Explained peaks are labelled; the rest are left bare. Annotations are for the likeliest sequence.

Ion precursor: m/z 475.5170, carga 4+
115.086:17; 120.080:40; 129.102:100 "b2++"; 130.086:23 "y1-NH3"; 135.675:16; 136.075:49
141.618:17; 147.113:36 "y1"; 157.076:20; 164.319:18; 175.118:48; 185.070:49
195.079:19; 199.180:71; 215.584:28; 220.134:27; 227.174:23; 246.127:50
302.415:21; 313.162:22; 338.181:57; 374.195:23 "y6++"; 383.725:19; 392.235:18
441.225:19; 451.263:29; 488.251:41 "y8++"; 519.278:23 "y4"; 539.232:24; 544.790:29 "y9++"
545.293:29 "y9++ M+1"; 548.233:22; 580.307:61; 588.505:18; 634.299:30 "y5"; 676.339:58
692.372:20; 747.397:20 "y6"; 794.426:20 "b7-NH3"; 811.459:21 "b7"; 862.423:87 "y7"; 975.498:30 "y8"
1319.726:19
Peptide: KKPTENIIIDLDKEDK (confidence 0.99)
Formula: C83H143N21O29
Monoisotopic mass: 1898.0361 Da
Matched intensity: 36%
Bonds covered: 8 of 15
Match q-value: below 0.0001
Protein match: Versican core protein (VCAN, P13611)
Protein's organism: Homo sapiens
Measured neutral mass: 1898.039 Da
Residues the ladder does not order: P3-I7, K13-D15

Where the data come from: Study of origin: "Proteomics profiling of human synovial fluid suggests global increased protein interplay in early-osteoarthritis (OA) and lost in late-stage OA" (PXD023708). This sample is of Homo sapiens origin. Recorded for this sample: material: synovial fluid; clinical group: knee osteoarthritis. Protease used: trypsin. These are HCD spectra acquired on Q Exactive HF-X.